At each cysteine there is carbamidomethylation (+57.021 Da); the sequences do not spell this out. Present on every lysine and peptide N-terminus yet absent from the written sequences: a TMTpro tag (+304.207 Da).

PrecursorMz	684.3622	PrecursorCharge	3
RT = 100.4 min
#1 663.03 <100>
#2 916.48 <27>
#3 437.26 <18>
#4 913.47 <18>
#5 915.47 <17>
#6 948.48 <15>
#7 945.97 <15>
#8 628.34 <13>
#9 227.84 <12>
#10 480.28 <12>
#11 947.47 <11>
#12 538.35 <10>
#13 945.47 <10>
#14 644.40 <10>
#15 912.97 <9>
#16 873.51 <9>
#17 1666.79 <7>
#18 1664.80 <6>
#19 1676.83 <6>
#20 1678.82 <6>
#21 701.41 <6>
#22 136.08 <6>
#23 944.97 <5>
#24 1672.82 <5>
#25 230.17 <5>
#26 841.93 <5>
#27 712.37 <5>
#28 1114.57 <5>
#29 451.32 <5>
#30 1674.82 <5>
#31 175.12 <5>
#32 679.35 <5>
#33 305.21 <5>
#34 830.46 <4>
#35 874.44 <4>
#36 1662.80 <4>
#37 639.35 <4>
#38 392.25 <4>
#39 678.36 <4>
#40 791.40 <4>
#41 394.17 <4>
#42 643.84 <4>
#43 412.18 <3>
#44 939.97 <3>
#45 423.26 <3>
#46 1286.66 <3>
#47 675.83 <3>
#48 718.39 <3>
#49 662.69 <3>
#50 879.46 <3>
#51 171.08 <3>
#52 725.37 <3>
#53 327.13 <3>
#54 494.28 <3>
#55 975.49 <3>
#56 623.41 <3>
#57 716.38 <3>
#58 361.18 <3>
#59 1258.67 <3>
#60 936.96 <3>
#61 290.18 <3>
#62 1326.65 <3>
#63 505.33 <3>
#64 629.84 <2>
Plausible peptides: {"SIRPDNM[Oxidation]SEYSK": "near certain"}
Elemental formula: C75[13C]14H145N19[15N]4O29S
Share of listed intensity explained: 40%
Cleavages seen: 8 of 11
Precursor neutral mass: 2050.065 Da
Residues whose order the peaks leave open: R3-D5, M7-S8
Explained peaks: {"136.08": "imm Y", "305.21": "tag ion", "392.25": "b1+", "437.26": "b5++", "451.32": "y1+", "494.28": "b6++", "505.33": "b2+", "538.35": "y2+", "644.40": "b3-NH3+", "663.03": "precursor-CH4SO+++", "675.83": "b9++", "678.36": "precursor-H2O+++", "701.41": "y3+", "830.46": "y4+", "873.51": "b5+", "1114.57": "y7-CH4SO+", "1286.66": "b9-CH4SO+", "1326.65": "y9-CH4SO+"}

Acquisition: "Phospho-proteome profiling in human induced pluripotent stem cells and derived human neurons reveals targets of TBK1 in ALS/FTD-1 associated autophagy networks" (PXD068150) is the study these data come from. Sample organism: Homo sapiens. Sample conditions: method: TMTpro 18-plex, Orbitrap HCD MS2. The digesting enzyme was trypsin. The spectra were recorded with HCD fragmentation.